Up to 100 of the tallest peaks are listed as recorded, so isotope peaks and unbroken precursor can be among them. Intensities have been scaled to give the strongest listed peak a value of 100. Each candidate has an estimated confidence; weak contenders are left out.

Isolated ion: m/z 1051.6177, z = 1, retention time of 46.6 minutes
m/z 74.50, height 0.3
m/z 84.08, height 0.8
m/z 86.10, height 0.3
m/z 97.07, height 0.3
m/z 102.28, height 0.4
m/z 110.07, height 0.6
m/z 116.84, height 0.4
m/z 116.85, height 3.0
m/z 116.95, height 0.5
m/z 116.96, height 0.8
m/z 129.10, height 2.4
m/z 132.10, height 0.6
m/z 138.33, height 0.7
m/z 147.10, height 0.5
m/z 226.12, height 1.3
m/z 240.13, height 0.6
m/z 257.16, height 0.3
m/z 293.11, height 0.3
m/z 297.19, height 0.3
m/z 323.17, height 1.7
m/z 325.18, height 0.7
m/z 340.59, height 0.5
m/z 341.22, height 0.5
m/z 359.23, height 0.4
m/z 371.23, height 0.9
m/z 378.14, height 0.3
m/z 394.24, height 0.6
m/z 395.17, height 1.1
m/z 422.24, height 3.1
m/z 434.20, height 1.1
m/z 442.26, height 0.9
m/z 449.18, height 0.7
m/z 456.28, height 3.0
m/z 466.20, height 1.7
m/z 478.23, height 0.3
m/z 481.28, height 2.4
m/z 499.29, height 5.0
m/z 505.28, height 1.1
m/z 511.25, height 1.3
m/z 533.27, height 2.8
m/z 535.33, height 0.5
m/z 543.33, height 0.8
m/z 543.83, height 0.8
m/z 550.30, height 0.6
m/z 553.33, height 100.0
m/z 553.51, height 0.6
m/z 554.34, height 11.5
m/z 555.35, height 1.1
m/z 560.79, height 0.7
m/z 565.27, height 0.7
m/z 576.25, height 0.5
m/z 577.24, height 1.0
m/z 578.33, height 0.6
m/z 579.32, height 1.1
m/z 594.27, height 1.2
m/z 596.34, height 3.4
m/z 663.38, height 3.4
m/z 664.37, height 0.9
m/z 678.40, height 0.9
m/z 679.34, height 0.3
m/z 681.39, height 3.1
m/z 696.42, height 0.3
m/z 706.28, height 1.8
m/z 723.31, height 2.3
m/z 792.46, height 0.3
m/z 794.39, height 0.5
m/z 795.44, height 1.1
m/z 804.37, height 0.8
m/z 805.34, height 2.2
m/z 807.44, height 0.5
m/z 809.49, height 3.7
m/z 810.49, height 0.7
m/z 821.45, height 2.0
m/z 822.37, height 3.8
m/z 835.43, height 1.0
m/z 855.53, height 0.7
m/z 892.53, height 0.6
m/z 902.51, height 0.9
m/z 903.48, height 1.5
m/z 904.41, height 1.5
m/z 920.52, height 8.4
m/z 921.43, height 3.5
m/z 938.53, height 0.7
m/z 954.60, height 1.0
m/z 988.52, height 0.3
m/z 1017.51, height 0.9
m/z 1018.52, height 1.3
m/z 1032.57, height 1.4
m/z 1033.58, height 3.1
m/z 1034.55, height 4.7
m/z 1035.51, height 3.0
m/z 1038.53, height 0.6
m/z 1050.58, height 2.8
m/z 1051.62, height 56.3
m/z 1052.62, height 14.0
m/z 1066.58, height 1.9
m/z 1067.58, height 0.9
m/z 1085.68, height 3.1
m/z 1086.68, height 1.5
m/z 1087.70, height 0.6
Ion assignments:
84.08  immonium K-NH3
86.10  immonium L/I
132.10  y(1)+
226.12  int(QP)
257.16  int(KQ)
323.17  int(QPP)
341.22  y(3)-H2O+
359.23  y(3)+
371.23  b(3)+
422.24  int(PPQV)
456.28  y(4)+
481.28  b(4)-H2O+
499.29  b(4)+
553.33  y(5)+
554.34  y(5)+ 13C
578.33  b(5)-H2O+
579.32  b(5)-NH3+
596.34  b(5)+
664.37  y(6)-NH3+
681.39  y(6)+
792.46  y(7)-NH3+
809.49  y(7)+
810.49  y(7)+ 13C
821.45  b(7)+
892.53  a(8)+
902.51  b(8)-H2O+
920.52  b(8)+
938.53  y(8)+
1051.62  precursor+
1052.62  precursor+ 13C
Proposed peptide: IEKQPPQVL - 0.99
Calculated monoisotopic mass: 1050.6073 Da
Mass error: +2.9 ppm
Intensity explained: 73%
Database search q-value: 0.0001
Residues the ladder does not order: none

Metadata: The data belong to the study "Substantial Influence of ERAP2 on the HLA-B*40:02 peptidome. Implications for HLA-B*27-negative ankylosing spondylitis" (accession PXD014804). Organism of origin: Homo sapiens. Conditions of this sample: strain: HMy2.C1R transfected with HLA-B*40:02; material: B lymphoblastoid cells; extract: HLA class I-bound peptides (W6/32 immunoaffinity, acid elution). Undigested sample; no protease applied. Instrument: Q Exactive (fragmentation by HCD).